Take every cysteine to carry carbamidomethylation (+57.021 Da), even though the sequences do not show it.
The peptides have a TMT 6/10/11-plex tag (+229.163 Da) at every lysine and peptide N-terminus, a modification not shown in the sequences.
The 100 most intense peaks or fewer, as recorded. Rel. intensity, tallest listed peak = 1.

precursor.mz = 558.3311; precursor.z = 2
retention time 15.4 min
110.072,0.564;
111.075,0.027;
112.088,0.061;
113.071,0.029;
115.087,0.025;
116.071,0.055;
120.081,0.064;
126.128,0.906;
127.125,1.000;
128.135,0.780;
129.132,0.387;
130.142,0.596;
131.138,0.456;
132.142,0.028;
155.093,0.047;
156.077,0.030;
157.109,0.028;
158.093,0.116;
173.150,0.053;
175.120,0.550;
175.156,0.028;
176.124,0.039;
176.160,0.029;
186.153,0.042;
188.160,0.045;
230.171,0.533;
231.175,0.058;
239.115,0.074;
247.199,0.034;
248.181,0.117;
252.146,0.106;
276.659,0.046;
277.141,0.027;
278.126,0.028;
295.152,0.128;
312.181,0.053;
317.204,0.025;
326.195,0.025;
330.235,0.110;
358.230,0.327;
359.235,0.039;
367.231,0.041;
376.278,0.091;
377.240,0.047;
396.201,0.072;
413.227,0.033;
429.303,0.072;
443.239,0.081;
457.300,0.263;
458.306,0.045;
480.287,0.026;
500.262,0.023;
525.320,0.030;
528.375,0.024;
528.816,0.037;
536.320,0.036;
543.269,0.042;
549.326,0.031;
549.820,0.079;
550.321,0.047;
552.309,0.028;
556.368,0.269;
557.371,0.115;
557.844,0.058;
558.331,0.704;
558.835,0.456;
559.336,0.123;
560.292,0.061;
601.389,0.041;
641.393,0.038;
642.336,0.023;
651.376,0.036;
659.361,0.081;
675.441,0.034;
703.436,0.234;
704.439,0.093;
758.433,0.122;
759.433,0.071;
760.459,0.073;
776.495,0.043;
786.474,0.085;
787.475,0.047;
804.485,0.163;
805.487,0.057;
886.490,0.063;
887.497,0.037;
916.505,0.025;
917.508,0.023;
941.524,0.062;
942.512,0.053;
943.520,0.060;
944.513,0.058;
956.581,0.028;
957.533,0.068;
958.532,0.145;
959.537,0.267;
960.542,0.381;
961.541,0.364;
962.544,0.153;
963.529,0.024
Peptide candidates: {"QVVFTHR": "high"}
Calculated monoisotopic mass: 1114.6450 Da
Mass error: +2.4 ppm
Matched intensity: 76%
Cleavages seen: 6 of 6
Source protein: Tenascin-X (TNXB, P22105)
Residues: 70-76
Protein's organism: Homo sapiens
What each peak is: 110.07: immonium H, 111.08: immonium H isotope, 112.09: immonium R-NH3, 120.08: immonium F, 126.13: reporter, 127.13: reporter, 128.14: reporter, 129.13: reporter, 130.14: reporter, 131.14: reporter, 132.14: reporter isotope, 157.11: y1-H2O+, 158.09: y1-NH3+, 175.12: y1+, 176.12: y1+ isotope, 230.17: whole tag, 231.18: whole tag isotope, 239.12: internal TH, 295.15: y2-NH3+, 312.18: y2+, 330.24: a1+, 358.23: b1+, 359.24: b1+ isotope, 396.20: y3-NH3+, 413.23: y3+, 429.30: a2+, 457.30: b2+, 458.31: b2+ isotope, 528.38: a3+, 543.27: y4-NH3+, 549.33: precursor-H2O++, 549.82: precursor-NH3++, 550.32: precursor-NH3++ isotope, 556.37: b3+, 557.37: b3+ isotope, 558.33: precursor++, 558.84: precursor++ isotope, 559.34: precursor++ 2nd isotope, 560.29: y4+, 642.34: y5-NH3+, 659.36: y5+, 675.44: a4+, 703.44: b4+, 704.44: b4+ isotope, 758.43: y6+, 759.43: y6+ isotope, 786.47: b5-H2O+, 787.48: b5-H2O+ isotope, 804.49: b5+, 805.49: b5+ isotope

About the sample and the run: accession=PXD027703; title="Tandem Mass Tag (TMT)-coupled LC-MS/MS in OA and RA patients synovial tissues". Sample origin: Homo sapiens. The enzyme used for digestion was trypsin. Mass spectrometer: Q Exactive. Fragmentation method: HCD.